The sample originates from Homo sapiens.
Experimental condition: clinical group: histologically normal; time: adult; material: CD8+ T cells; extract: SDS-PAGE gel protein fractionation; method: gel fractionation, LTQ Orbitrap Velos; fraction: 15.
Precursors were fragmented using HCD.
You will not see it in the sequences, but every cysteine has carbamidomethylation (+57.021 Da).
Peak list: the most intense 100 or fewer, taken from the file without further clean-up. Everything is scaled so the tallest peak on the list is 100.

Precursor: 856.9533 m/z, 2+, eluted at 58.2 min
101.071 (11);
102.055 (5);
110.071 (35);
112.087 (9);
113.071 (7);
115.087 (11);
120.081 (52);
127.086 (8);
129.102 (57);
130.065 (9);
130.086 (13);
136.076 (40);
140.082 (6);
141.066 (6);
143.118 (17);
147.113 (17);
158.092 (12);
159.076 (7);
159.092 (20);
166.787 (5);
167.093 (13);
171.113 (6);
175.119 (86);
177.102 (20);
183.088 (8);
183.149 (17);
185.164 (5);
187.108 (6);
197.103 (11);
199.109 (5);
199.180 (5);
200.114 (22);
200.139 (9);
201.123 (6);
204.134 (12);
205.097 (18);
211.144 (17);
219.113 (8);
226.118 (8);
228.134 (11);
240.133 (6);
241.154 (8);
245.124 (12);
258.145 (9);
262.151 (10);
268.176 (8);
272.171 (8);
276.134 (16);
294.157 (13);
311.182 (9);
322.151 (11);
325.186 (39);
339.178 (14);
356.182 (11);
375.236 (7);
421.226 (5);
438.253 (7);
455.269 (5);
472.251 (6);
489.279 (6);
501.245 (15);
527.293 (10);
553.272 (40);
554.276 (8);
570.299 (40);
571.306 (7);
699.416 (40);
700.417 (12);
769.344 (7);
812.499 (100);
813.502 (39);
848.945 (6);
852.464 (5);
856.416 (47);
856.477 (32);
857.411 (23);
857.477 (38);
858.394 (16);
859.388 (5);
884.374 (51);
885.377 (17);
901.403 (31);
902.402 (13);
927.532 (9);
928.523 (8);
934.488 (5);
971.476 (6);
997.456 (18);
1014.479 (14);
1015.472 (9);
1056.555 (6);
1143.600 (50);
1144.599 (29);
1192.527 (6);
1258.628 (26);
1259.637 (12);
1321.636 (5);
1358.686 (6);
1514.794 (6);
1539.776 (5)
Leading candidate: [Carbamyl]-RGVVDSEDIPLNLSR
Chance of being right: 50%
Other candidates: [Carbamyl]-RGVVDSEDLPLNISR (50%)
Fragment ions, assuming the first: 102.055 [immonium E], 112.087 [immonium R-NH3], 158.092 [y1-NH3+], 175.119 [y1+], 183.149 [IP-CO internal], 200.114 [b1+], 200.139 [LN-CO internal], 201.123 [LS internal], 211.144 [IP internal], 228.134 [LN internal], 245.124 [y2-NH3+], 262.151 [y2+], 325.186 [PLN internal], 339.178 [b3-NH3+], 375.236 [y3+], 455.269 [b4+], 472.251 [y4-NH3+], 489.279 [y4+], 553.272 [b5-NH3+], 554.276 [b5-NH3+ 13C], 570.299 [b5+], 571.306 [b5+ 13C], 699.416 [y6+], 700.417 [y6+ 13C], 769.344 [b7-NH3+], 812.499 [y7+], 813.502 [y7+ 13C], 884.374 [b8-NH3+], 885.377 [b8-NH3+ 13C], 901.403 [b8+], 902.402 [b8+ 13C], 927.532 [y8+], 997.456 [b9-NH3+], 1014.479 [b9+], 1143.600 [y10+], 1144.599 [y10+ 13C], 1258.628 [y11+], 1259.637 [y11+ 13C], 1321.636 [b12-NH3+]